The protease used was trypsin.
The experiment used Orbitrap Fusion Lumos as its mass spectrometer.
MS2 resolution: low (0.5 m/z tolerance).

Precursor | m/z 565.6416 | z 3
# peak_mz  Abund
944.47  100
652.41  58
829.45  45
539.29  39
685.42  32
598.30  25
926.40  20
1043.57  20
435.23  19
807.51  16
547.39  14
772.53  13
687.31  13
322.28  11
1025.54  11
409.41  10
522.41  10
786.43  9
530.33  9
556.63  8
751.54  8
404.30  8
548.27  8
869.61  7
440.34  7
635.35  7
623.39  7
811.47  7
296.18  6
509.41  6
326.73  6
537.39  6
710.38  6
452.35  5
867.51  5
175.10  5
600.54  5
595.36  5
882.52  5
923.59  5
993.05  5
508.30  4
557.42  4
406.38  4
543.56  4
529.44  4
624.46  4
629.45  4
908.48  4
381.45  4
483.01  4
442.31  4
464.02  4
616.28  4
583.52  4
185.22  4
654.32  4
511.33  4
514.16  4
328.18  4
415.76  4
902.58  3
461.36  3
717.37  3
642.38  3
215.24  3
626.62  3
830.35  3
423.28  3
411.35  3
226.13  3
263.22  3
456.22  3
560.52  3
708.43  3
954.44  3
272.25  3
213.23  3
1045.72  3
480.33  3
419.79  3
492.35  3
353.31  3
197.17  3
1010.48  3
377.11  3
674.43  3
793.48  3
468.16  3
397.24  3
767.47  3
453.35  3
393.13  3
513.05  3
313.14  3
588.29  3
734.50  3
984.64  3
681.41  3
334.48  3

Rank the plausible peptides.
DKPVVLVDGSSYLFR (99%)

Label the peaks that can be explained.
mz,ion
175.10,y1
322.28,y2
435.23,y3
598.30,y4
685.42,y5
772.53,y6
829.45,y7
944.47,y8
1043.57,y9
522.41,y9^2
440.34,b4
539.29,b5
652.41,b6
751.54,b7
923.59,b9
687.31,b13^2
1025.54,y9-18
226.13,b2-18
423.28,b4-17
830.35,y7 M+1

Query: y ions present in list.
y1, y2, y3, y4, y5, y6, y7, y8 and y9.

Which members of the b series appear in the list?
b4, b5, b6, b7, b9 and b13.

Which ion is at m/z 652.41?
At m/z 652.41 the ion is b6, which denotes the first 6 residues (DKPVVL), charge 1+.

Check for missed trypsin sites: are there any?
Zero.